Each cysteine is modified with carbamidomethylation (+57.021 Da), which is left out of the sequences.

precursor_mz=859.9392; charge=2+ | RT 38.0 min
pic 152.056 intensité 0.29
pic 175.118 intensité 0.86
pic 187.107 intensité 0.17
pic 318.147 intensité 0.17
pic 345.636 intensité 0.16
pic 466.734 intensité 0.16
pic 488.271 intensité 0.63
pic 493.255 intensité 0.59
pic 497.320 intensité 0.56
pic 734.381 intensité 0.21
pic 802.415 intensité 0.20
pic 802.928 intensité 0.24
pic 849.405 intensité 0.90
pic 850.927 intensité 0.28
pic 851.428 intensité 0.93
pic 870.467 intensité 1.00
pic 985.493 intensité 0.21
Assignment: DVTPIAHN(deam)GCRPPKR 0.80
Measured neutral mass: 1717.864 Da
Identified fragments:
175.118: y1
187.107: a2
493.255: y8++
497.320: y4
734.381: b7
802.415: y14++
849.405: b8
850.927: parent-H2O++
851.428: parent-NH3++
870.467: y7
985.493: y8

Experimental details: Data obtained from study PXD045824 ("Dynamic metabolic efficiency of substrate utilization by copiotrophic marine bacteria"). Species in the dataset: Alteromonas macleodii and Ruegeria pomeroyi DSS-3. Sample details: strain: DSS-3; material: cells; medium: acetate. Digestion: trypsin. Instrument of acquisition: Orbitrap Fusion.